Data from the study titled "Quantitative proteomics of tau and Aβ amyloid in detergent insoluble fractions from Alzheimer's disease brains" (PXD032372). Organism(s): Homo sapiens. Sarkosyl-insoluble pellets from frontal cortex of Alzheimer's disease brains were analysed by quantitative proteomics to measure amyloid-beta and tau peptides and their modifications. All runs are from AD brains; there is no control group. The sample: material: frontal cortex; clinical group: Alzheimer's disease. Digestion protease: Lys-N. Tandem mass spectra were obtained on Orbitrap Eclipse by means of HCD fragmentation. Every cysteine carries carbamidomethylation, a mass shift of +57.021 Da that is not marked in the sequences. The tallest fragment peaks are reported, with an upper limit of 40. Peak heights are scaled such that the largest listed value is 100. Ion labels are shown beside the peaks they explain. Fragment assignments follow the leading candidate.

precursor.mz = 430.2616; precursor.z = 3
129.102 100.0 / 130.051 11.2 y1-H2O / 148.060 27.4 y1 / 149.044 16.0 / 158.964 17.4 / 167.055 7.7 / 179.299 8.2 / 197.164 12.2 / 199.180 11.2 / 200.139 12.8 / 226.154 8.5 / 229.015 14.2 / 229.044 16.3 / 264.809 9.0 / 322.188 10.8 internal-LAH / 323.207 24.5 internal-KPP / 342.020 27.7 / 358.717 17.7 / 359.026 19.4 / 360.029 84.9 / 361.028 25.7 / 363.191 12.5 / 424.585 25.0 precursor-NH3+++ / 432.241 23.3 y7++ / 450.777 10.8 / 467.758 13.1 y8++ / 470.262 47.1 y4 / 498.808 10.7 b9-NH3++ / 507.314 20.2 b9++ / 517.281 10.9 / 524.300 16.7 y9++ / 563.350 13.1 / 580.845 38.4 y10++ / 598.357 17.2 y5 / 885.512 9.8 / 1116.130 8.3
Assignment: KLLAHQKPPKE
Match probability: 0.99
Elemental formula: C59H101N17O15
Calculated monoisotopic mass: 1287.7663 Da
Error: -2.6 ppm
Matched intensity: 38%
Bonds covered: 8 of 10
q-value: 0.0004
Protein: ATP-dependent 6-phosphofructokinase, liver type (PFKL, P17858)
Residues whose order the peaks leave open: H5-Q6